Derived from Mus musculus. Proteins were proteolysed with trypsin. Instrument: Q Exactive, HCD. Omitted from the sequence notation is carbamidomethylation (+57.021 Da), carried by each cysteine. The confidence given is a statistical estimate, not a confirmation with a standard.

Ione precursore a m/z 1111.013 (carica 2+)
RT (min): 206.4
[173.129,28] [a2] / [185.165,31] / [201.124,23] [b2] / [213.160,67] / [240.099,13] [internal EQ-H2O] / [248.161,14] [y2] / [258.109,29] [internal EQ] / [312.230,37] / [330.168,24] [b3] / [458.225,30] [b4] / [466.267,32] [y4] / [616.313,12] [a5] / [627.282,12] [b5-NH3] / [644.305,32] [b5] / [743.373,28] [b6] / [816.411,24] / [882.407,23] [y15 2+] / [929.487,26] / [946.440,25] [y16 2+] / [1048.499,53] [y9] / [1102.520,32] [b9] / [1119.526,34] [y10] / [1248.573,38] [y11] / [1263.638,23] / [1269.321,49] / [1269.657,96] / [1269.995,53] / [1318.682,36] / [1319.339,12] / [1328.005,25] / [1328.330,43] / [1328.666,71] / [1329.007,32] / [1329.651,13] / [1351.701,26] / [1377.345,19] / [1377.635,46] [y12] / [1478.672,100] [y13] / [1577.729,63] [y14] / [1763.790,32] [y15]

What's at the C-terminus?
K, that is, lysine.

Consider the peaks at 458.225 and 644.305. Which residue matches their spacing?
The gap is 186.080, which matches tryptophan (W), residue mass 186.079.

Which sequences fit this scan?
1) SLEQWVTEEAGHLCDAFTK | 0.99

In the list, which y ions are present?
y2, y4, y9, y10, y11, y12, y13, y14, y15 and y16.

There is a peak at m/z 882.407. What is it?
You are looking at y15 2+ at m/z 882.407, which corresponds to the last 15 residues (WVTEEAGHLCDAFTK), charge 2+.

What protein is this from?
Cytochrome P450 2D26 (Cyp2d26, Q8CIM7), residues 151 to 169.

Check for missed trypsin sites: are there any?
No missed cleavages.